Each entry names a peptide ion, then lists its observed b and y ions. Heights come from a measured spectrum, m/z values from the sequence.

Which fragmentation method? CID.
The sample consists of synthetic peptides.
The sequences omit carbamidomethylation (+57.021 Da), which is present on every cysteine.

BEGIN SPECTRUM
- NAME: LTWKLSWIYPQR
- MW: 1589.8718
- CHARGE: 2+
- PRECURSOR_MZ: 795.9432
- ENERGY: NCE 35
# m/e	Abund	ion
949.489	100.0	y7
1062.573	83.0	y8
563.294	82.0	y4
688.877	42.0	y10 2+
400.230	41.0	y3
862.457	40.0	y6
676.378	37.0	y5
1191.656	37.0	b9
642.397	33.0	b5
1028.593	32.0	b8
729.429	14.0	b6
915.509	13.0	b7
596.332	12.0	b9 2+
401.218	11.0	b3
739.401	11.0	y11 2+
1190.668	11.0	y9
529.313	10.0	b4
1416.767	4.0	b11
644.858	3.0	b10 2+
1376.747	3.0	y10
365.218	1.0	b6 2+
END SPECTRUM

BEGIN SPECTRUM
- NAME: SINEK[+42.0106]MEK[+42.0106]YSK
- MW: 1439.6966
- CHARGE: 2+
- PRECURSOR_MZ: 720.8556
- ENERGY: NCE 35
# m/e	Abund	ion
620.798	100.0	y9 2+
827.397	46.0	y6
696.356	32.0	y5
997.502	32.0	y7
397.208	23.0	y3
567.314	22.0	y4
1240.588	18.0	y9
1294.598	18.0	b10
1126.545	17.0	y8
1207.566	16.0	b9
1044.503	15.0	b8
614.314	12.0	b5
373.181	11.0	b6 2+
315.166	10.0	b3
745.355	8.0	b6
647.803	7.0	b10 2+
414.202	6.0	y6 2+
444.209	6.0	b4
874.398	6.0	b7
234.145	4.0	y2
677.340	4.0	y10 2+
499.255	2.0	y7 2+
563.776	2.0	y8 2+
604.287	2.0	b9 2+
522.755	1.0	b8 2+
END SPECTRUM

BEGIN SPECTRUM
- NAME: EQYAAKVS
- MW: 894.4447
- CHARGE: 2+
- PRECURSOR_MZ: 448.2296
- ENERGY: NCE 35
# m/e	Abund	ion
333.213	100.0	y3
404.250	27.0	y4
475.287	23.0	y5
638.351	23.0	y6
258.108	6.0	b2
319.679	6.0	y6 2+
395.708	6.0	b7 2+
205.118	5.0	y2
790.409	3.0	b7
421.172	2.0	b3
563.246	2.0	b5
691.341	2.0	b6
END SPECTRUM

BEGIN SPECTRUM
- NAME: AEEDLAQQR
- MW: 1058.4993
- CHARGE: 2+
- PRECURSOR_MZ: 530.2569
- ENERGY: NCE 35
# m/e	Abund	ion
502.273	100.0	y4
431.236	65.0	y3
859.427	55.0	y7
558.241	43.0	b5
629.278	39.0	b6
303.178	38.0	y2
730.384	37.0	y6
201.087	35.0	b2
430.217	31.0	y7 2+
615.357	23.0	y5
757.336	21.0	b7
445.157	17.0	b4
330.130	15.0	b3
494.738	10.0	y8 2+
885.395	9.0	b8
175.119	8.0	y1
END SPECTRUM

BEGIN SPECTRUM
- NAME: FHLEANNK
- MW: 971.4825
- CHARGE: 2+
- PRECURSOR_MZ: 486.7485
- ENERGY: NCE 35
# m/e	Abund	ion
688.362	100.0	y6
285.135	68.0	b2
413.696	34.0	b7 2+
575.278	24.0	y5
398.219	20.0	b3
446.236	8.0	y4
527.261	5.0	b4
826.384	3.0	b7
223.622	2.0	y4 2+
261.156	2.0	y2
375.199	2.0	y3
598.298	2.0	b5
712.341	2.0	b6
END SPECTRUM

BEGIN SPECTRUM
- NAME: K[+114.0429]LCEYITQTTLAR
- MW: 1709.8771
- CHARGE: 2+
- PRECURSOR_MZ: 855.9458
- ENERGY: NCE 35
# m/e	Abund	ion
790.442	100.0	y7
1355.662	82.0	y11
903.526	57.0	y8
921.450	48.0	b6
1066.589	48.0	y9
561.336	34.0	y5
1195.632	34.0	y10
689.394	30.0	y6
808.366	26.0	b5
1150.556	18.0	b8
356.229	17.0	b2
460.288	15.0	y4
516.260	15.0	b3
645.302	15.0	b4
1022.498	15.0	b7
1251.604	9.0	b9
1465.736	8.0	b11
359.240	7.0	y3
676.829	7.0	b10 2+
1536.773	7.0	b12
678.335	5.0	y11 2+
1352.651	5.0	b10
1468.746	5.0	y12
246.156	3.0	y2
461.229	2.0	b6 2+
768.890	1.0	b12 2+
END SPECTRUM

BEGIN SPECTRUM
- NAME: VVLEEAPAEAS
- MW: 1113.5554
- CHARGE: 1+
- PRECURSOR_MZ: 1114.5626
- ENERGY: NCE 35
# m/e	Abund	ion
1009.520	100.0	b10
938.483	91.0	b9
474.219	34.0	y5
641.350	23.0	b6
809.440	13.0	b8
545.257	12.0	y6
916.426	8.0	y9
738.403	5.0	b7
674.299	4.0	y7
803.342	2.0	y8
1015.494	2.0	y10
570.313	1.0	b5
END SPECTRUM

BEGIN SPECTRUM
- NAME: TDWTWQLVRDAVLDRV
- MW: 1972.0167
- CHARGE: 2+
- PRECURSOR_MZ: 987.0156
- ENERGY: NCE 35
# m/e	Abund	ion
878.978	100.0	y14 2+
672.404	21.0	y6
1301.627	19.0	b10
1699.844	14.0	b14
928.476	10.0	b15 2+
787.431	4.0	y7
1471.733	4.0	b12
502.298	2.0	y4
931.431	2.0	b7
936.492	2.0	y15 2+
943.532	2.0	y8
1186.600	2.0	b9
1372.664	2.0	b11
601.367	1.0	y5
735.415	1.0	y12 2+
736.370	1.0	b12 2+
785.939	1.0	y13 2+
850.426	1.0	b14 2+
1584.817	1.0	b13
END SPECTRUM

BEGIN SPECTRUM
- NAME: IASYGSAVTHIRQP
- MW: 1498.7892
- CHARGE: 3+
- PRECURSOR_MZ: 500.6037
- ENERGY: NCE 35
# m/e	Abund	ion
658.341	100.0	y12 2+
533.294	25.5	y10 2+
693.860	17.3	y13 2+
185.128	13.3	b2
614.825	12.2	y11 2+
650.373	7.1	y5
504.783	5.1	y9 2+
272.160	2.0	b3
400.230	2.0	y3
435.224	2.0	b4
692.870	2.0	b13 2+
376.214	1.0	y6 2+
461.267	1.0	y8 2+
513.314	1.0	y4
END SPECTRUM

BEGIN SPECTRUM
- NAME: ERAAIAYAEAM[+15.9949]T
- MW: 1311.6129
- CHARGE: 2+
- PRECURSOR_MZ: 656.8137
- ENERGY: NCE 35
# m/e	Abund	ion
612.346	100.0	b6
775.410	29.3	b7
541.309	25.2	b5
975.489	19.2	b9
772.318	17.2	y7
538.218	16.2	y5
523.767	8.1	b10 2+
597.285	8.1	b11 2+
488.248	7.1	b9 2+
338.138	6.1	y3
357.188	5.1	b3
592.292	5.1	y11 2+
286.151	4.0	b2
428.225	3.0	b4
956.439	3.0	y9
1027.476	3.0	y10
388.208	2.0	b7 2+
467.181	2.0	y4
846.447	2.0	b8
END SPECTRUM